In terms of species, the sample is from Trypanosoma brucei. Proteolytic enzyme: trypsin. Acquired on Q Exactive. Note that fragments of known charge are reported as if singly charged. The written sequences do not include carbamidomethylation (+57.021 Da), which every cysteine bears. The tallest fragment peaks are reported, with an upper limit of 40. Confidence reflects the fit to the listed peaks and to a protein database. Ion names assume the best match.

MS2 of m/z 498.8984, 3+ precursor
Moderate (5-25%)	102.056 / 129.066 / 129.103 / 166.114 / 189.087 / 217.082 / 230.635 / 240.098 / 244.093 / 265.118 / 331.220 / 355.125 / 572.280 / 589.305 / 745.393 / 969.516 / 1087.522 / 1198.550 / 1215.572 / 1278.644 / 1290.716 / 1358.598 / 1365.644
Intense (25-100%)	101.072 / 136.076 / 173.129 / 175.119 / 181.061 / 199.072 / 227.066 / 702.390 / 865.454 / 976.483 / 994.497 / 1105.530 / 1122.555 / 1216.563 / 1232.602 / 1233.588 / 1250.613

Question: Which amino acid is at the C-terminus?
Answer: R, arginine.

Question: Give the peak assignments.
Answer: 175.12 [y1 +R], 331.22 [y2 +R], 166.11 [y2++], 230.64 [y3++ +E], 589.31 [y4 +E], 702.39 [y5 +L], 865.45 [y6 +Y], 994.50 [y7 +E], 1122.56 [y8 +Q], 1250.61 [y9 +Q], 1365.64 [y10 +D], 572.28 [y4-NH3], 976.48 [y7-H2O], 1105.53 [y8-NH3], 1232.60 [y9-H2O], 1233.59 [y9-NH3], 227.07 [b2-H2O], 355.13 [b3-H2O], 102.06 [a1], 217.08 [a2], 244.09 [int DQ], 101.07 [imm Q], 136.08 [imm Y]

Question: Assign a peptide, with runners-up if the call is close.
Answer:
- EDQQEYLEERR 99%

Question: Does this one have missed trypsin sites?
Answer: 1 in total, after R10.